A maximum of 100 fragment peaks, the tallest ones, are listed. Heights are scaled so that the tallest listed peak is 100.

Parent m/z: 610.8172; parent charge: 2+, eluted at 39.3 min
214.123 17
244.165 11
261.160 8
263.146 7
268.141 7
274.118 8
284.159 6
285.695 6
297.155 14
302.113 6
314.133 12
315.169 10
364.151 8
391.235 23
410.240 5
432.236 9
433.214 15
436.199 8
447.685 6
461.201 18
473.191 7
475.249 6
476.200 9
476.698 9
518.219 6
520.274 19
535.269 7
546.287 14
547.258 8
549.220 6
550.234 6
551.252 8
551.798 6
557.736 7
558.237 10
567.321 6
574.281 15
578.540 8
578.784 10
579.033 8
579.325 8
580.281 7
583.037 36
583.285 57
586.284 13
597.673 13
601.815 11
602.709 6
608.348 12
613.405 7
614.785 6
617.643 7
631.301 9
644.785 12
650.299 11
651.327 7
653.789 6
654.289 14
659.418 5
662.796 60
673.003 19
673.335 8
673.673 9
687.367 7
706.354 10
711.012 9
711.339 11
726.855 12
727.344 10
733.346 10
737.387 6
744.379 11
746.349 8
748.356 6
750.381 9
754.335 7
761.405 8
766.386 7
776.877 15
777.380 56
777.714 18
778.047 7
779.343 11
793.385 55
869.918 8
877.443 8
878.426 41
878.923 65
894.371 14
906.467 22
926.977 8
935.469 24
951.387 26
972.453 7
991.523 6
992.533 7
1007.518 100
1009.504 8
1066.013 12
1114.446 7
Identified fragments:
mz,ion
244.165,y2
297.155,b3-18
315.169,b3
391.235,y3
410.240,b4-18
520.274,y4
601.815,prec-18^2+
706.354,y5
793.385,y6
906.467,y7
1007.518,y8
Candidate sequences:
* NVTLSWEFPK	0.99
PTMs: none; Elemental formula: C58H85N13O16; Calculated monoisotopic mass: 1219.6237 Da; Explained intensity: 20%; Backbone bonds with an ion: 7 of 9; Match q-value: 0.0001; Order not fixed by the main ion series: N1-V2, P9-K10
Likely interfering peptide: IPTDFIGFVKPLYGNEDHHNK, charge 4, m/z 611.06; its peaks: y4 535.269, y5 650.299, b6 687.367, y6 779.343

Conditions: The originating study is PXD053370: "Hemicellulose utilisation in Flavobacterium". Source organism: Flavobacterium sp. F52. Sample conditions: strain: DSM2064 (UW101); material: whole cells; medium: minimal A medium with xyloglucan. Peptides were produced with trypsin as the protease. Acquisition was done on Orbitrap Fusion.